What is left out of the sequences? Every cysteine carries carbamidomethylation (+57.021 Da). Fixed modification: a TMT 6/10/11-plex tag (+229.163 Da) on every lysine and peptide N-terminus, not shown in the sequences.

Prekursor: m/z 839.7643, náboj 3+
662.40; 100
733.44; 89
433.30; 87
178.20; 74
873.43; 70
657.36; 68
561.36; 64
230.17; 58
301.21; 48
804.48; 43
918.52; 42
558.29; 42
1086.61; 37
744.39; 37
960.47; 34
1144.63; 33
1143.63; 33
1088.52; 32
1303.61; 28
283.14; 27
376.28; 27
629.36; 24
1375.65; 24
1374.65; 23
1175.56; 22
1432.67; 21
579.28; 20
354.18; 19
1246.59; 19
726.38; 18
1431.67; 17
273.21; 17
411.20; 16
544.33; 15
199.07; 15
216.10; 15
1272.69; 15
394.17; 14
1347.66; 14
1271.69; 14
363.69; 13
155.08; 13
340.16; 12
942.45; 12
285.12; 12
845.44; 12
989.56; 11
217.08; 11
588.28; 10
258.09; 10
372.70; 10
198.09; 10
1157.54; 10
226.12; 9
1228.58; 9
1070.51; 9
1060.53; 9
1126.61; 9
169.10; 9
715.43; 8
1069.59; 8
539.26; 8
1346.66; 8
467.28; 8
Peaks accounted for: 376.28: y1+ | 433.30: y2+ | 561.36: y3+ | 662.40: y4+ | 733.44: y5+ | 804.48: y6+ | 918.52: y7+ | 989.56: y8+ | 1086.61: y9+ | 1143.63: y10+ | 1271.69: y12+ | 301.21: b1+ | 558.29: b3+ | 657.36: b4+ | 744.39: b5+ | 873.43: b6+ | 960.47: b7+ | 1088.52: b8+ | 1175.56: b9+ | 1246.59: b10+ | 1303.61: b11+ | 1374.65: b12+ | 1431.67: b13+ | 544.33: y3-NH3+ | 715.43: y5-H2O+ | 1069.59: y9-NH3+ | 1126.61: y10-NH3+ | 726.38: b5-H2O+ | 942.45: b7-H2O+ | 1070.51: b8-H2O+ | 1157.54: b9-H2O+ | 1228.58: b10-H2O+ | 273.21: a1+ | 629.36: a4+ | 845.44: a6+ | 1060.53: a8+ | 1346.66: a12+ | 155.08: internal GP | 169.10: internal PA | 198.09: internal SQ-H2O | 199.07: internal SE-H2O | 216.10: internal SQ | 217.08: internal SE | 226.12: internal AGP | 258.09: internal PC | 283.14: internal PAN | 340.16: internal GPAN | 354.18: internal PANA | 230.17: intact tag | 1144.63: y10+ M+1 | 1272.69: y12+ M+1 | 1375.65: b12+ M+1 | 1432.67: b13+ M+1
Top candidate: APCVSESQSAGAGPANAATQGK
ID confidence: high, 99%
Competing matches: none in contention
PTMs: only the fixed ones; Chemical formula: C98[13C]8H175N29[15N]2O37S; Monoisotopic mass: 2516.2695 Da; Matched intensity: 88%; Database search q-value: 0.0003; Taxon: Mus musculus; Precursor neutral mass: 2516.271 Da; Stretches of unproven order: P2-C3

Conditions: Sample: Mus musculus. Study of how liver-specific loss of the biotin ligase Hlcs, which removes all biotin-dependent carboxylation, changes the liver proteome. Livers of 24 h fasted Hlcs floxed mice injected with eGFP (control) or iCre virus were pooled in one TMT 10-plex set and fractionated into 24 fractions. Digestion: trypsin. Instrument: Orbitrap Fusion Lumos (fragmentation by HCD).